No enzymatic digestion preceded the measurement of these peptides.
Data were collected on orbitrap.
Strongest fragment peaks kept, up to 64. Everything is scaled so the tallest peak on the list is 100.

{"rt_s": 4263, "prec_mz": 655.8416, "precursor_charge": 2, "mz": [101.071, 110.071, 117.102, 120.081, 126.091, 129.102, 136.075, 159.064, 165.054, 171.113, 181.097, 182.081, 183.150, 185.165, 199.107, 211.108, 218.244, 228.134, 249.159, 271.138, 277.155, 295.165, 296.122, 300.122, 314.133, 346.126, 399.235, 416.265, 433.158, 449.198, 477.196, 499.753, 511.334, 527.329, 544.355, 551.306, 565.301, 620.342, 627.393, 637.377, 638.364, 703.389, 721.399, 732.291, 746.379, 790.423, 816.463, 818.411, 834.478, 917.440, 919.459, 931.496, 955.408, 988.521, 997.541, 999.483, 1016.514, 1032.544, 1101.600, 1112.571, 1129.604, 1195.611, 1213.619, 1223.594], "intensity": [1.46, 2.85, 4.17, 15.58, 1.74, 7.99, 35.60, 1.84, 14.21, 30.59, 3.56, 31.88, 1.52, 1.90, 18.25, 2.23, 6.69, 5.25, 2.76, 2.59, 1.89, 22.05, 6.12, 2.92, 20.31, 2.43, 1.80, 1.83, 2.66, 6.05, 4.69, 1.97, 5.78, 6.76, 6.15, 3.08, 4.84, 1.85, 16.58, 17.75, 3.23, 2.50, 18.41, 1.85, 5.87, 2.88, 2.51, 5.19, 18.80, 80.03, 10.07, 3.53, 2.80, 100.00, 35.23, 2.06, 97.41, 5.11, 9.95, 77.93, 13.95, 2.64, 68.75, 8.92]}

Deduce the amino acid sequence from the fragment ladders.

With m/z 655.8416 and charge 2+, the precursor has a neutral mass of 1309.669 Da.

For the y series, read from the C-terminus and start from water plus a proton (19.018):
y1 182.081: +163.063 = Y
y2 295.165: +113.084 = L/I
y? 565.301: +270.136 = possibly N + R
y? 721.399: +156.098 = R
y? 834.478: +113.079 = L/I
y? 997.541: +163.063 = Y
y? 1112.571: +115.030 = D
y? 1213.619: +101.048 = T
Gap from the last y ion to MH+: 97.06 = P

b series, reading in from the N-terminus, initial value a proton (1.007):
b2 199.107: +198.100 = possibly P + T
b3 314.133: +115.026 = D
b4 477.196: +163.063 = Y
b6 746.379: +269.183 = possibly L/I + R
b8 917.440: +171.061 = possibly G + N
b9 1016.514: +99.074 = V
b10 1129.604: +113.090 = L/I
What remains between the final b ion and the whole peptide (MH+, less water)? 163.06 = Y

Result: PTDYLR<gap 171.061>VLY, incomplete where a mass is shown. Mass does not tell L from I, so L stands for either.

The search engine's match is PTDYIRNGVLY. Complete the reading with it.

NG accounts for the 171.061 gap (calc. 171.064).
Peptide mass: 1309.667 Da (calculated).

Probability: 0.99
Ion assignments:
- 136.08: imm(Y)
- 171.11: a2
- 181.10: b2-H2O
- 182.08: y1
- 199.11: b2
- 271.14: int NGV
- 277.16: y2-H2O
- 295.17: y2
- 296.12: b3-H2O
- 314.13: b3
- 477.20: b4
- 499.75: b9-H2O++
- 565.30: y5
- 721.40: y6
- 746.38: b6
- 834.48: y7
- 917.44: b8
- 988.52: a9
- 997.54: y8
- 999.48: b9-NH3
- 1016.51: b9
- 1101.60: a10
- 1112.57: y9
- 1129.60: b10
- 1195.61: y10-H2O
- 1213.62: y10